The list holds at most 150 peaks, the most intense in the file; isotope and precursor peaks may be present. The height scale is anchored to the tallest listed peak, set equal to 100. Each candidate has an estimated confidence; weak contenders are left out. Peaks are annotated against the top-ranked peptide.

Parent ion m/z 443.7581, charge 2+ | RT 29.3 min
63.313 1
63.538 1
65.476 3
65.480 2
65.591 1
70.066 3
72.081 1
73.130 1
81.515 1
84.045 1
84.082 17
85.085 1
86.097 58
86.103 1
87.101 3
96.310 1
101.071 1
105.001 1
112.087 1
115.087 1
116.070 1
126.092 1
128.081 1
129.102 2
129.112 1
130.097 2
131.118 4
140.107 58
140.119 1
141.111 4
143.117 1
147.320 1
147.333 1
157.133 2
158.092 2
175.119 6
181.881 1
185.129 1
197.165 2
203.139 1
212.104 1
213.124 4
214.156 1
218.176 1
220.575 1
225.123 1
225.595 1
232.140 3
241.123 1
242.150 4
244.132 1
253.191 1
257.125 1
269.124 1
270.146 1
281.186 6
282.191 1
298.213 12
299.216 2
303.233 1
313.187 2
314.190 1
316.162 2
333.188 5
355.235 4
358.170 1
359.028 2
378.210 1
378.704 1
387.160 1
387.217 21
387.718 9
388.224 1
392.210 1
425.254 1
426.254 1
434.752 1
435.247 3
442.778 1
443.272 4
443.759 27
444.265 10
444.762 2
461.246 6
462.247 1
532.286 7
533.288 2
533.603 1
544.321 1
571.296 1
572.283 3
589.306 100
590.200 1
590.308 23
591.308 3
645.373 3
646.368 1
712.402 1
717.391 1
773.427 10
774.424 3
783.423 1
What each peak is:
- 175.119: y1+ +R
- 232.140: y2+ +G
- 333.188: y3+ +T
- 461.246: y4+ +Q
- 532.286: y5+ +A
- 589.306: y6+ +G
- 773.427: y7+ +K[Propionyl]
- 387.217: y7++
- 298.213: b2+ +LK[Propionyl]
- 355.235: b3+ +G
- 712.402: b7+
- 158.092: y1-NH3+
- 316.162: y3-NH3+
- 571.296: y6-H2O+
- 572.283: y6-NH3+
- 378.210: y7-H2O++
- 378.704: y7-NH3++
- 281.186: b2-NH3+
- 434.752: prec-H2O++
- 435.247: prec-NH3++
- 443.759: prec++
- 214.156: int(K[Propionyl]G-CO)
- 242.150: int(K[Propionyl]G)
- 257.125: int(GAQ)
- 313.187: int(K[Propionyl]GA)
- 358.170: int(GAQT)
- 84.045: imm. Q-NH3
- 86.097: imm. L/I
- 101.071: imm. Q
- 112.087: imm. R-NH3
- 129.112: imm. R
- 87.101: imm. L/I isotope
- 282.191: b2-NH3+ isotope
- 299.216: b2+ isotope
- 314.190: int(K[Propionyl]GA) isotope
- 387.718: y7++ isotope
- 444.265: prec++ isotope
- 462.247: y4+ isotope
- 533.288: y5+ isotope
- 590.308: y6+ isotope
- 591.308: y6+ 2nd isotope
- 774.424: y7+ isotope
Putative peptide: LK[Propionyl]GAQTGR, 0.90
Modifications: propionylation on K2; Elemental formula: C37H67N13O12; Error: -1.8 ppm; Bonds covered: 7 of 7; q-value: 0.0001; Organism: Homo sapiens; Neutral mass: 885.502 Da; Order taken from the database: none

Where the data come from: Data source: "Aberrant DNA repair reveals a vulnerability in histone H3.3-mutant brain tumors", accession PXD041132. Taxon: Homo sapiens. Experimental condition: strain: U2OS; material: cells (histone gel bands from total extract). Protease for the digest: trypsin. Acquisition details: instrument Q Exactive HF, fragmentation HCD.